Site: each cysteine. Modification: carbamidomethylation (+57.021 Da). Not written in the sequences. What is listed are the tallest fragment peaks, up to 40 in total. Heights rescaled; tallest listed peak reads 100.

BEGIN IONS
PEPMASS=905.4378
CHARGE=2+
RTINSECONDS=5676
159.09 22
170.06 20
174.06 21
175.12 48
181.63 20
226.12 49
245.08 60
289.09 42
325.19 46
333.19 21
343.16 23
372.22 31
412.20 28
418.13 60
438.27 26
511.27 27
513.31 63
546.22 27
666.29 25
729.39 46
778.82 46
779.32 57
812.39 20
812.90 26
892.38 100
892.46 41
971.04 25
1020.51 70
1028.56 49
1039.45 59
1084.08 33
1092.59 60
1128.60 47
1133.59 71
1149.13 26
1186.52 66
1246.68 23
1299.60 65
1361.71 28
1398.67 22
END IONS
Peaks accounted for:
ion	m/z
y6	666.29
y8	892.38
y9	1039.45
y10	1186.52
y11	1299.60
y12	1398.67
y14(2+)	812.39
b3	412.20
b4	511.27
internal PQV	325.19
internal PQVL	438.27
imm W	159.09
y14(2+) 13C	812.90
Interpretation: WPQVLFFPEGTCSNK (very strong)
Modified residues: only the fixed ones
Error: +3.0 ppm

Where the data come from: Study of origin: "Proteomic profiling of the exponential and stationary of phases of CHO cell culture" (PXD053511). Sample origin: Cricetulus griseus. Conditions of this sample: strain: CHO-K1GS (non-antibody producing); material: cell pellet; medium: CD FortiCHO with 4 mM L-glutamine; treatment: cycloheximide before harvest; dose: 100 µg/ml for 5 min; time: 96 h (exponential phase). The enzyme used for digestion was trypsin. Tandem mass spectra were obtained on Orbitrap Eclipse by means of HCD fragmentation.